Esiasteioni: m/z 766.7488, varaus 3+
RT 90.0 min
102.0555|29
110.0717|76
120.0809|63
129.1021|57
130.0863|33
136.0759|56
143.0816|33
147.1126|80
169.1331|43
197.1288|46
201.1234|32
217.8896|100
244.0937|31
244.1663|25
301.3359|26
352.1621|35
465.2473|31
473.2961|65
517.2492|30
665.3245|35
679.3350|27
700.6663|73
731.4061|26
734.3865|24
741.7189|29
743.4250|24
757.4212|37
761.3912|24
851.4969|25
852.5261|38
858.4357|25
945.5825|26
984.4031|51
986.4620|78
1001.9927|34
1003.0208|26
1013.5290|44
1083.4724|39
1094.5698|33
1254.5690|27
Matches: {"VPVMDTYRYEVPPGALLHLK": "low"}
Measured neutral mass: 2297.225 Da
Interpreted peaks: 147.1126 y1 | 945.5825 y9 | 473.2961 y9²⁺ | 197.1288 b2 | 1254.5690 b10 | 129.1021 y1-H2O | 130.0863 y1-NH3 | 169.1331 a2 | 102.0555 imm E | 110.0717 imm H | 136.0759 imm Y

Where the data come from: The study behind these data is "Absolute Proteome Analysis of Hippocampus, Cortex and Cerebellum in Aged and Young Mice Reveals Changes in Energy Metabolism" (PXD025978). Material from Mus musculus was analysed. Sample details: strain: C57BL/10J; extract: SDS lysate, MED FASP LysC and trypsin digest. Peptides were produced with trypsin as the protease. Instrument: Q Exactive HF; fragmentation: HCD.